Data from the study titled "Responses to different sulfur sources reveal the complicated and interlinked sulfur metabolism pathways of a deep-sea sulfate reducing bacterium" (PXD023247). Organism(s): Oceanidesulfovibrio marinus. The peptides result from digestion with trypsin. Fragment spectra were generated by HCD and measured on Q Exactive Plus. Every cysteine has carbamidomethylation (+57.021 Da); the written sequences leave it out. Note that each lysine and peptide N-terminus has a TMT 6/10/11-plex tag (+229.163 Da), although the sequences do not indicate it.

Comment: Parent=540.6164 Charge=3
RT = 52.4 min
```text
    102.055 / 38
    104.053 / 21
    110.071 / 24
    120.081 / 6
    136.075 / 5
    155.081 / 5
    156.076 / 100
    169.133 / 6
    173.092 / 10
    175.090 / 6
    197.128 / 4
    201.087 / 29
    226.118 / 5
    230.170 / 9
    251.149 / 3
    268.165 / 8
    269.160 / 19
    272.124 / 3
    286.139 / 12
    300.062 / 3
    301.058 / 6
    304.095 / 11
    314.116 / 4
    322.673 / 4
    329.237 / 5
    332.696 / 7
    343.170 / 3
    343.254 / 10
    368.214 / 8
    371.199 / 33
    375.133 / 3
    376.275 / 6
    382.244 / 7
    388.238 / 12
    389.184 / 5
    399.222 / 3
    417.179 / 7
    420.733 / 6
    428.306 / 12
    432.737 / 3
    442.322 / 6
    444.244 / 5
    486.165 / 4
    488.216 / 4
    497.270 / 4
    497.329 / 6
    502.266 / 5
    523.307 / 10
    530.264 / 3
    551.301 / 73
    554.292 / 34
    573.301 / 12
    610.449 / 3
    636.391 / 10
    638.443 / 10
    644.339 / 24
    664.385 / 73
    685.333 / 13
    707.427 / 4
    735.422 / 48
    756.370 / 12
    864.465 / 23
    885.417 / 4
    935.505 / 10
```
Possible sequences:
#1 GTYLAEAMGDLIH (very high, 99%)
Elemental formula: C69[13C]4H115N16[15N]O22S
Precursor error: +2.8 ppm
Share of listed intensity explained: 73%
From protein: Universal stress protein (DQK91_15740, A0A6P1ZDY6)
Species: Oceanidesulfovibrio marinus
Observed mass: 1618.827 Da
Termini: one end was not made by the enzyme
Stretches of unproven order: G1-T2
Fragment matches: imm. E at 102.055, imm. M at 104.053, imm. H at 110.071, imm. Y at 136.075, y1 at 156.076, int. AE-CO at 173.092, int. AE at 201.087, cleaved tag at 230.170, y2-H2O at 251.149, y2 at 269.160, int. AEA at 272.124, int. GDL at 286.139, int. MGD at 304.095, y6²⁺ at 343.170, int. AMGD at 375.133, y3 at 382.244, b2 at 388.238, int. GDLI at 399.222, int. MGDL at 417.179, y4 at 497.270, a3 at 523.307, b3 at 551.301, y5 at 554.292, a4 at 636.391, b4 at 664.385, y6 at 685.333, a5 at 707.427, b5 at 735.422, y7 at 756.370, b6 at 864.465, y8 at 885.417, b7 at 935.505